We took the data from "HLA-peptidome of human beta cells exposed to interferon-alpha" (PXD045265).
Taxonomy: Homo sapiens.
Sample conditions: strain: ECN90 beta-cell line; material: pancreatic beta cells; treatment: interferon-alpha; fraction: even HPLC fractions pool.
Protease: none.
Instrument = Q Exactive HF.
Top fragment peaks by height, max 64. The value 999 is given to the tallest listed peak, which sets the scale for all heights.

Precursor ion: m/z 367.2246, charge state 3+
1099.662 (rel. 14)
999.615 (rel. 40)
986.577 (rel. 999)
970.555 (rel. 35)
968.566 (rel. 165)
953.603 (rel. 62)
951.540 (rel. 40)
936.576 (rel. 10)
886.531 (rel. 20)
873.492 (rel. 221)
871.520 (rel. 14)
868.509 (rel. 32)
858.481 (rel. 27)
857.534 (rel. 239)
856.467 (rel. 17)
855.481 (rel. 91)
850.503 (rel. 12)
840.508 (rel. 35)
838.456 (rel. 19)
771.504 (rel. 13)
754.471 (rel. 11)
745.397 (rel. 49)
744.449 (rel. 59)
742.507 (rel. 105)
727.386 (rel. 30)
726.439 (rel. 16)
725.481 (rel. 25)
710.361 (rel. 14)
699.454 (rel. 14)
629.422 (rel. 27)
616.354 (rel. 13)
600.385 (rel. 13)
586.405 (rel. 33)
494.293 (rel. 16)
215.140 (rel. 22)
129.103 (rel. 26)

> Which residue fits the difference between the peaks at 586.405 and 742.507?
That is a gap of 156.102, so it matches arginine (R) (residue mass 156.101).

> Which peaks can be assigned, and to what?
{"215.140": "a2", "586.405": "y5", "725.481": "y6-NH3", "742.507": "y6", "840.508": "y7-NH3", "857.534": "y7", "951.540": "b8-NH3", "968.566": "b8", "986.577": "y8", "1099.662": "precursor"}

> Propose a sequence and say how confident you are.
LEDRGIRKI
ID confidence: 0.98
Alternative assignments: none close

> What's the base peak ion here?
m/z 986.577, ion y8, the last 8 residues (EDRGIRKI), charge 1+.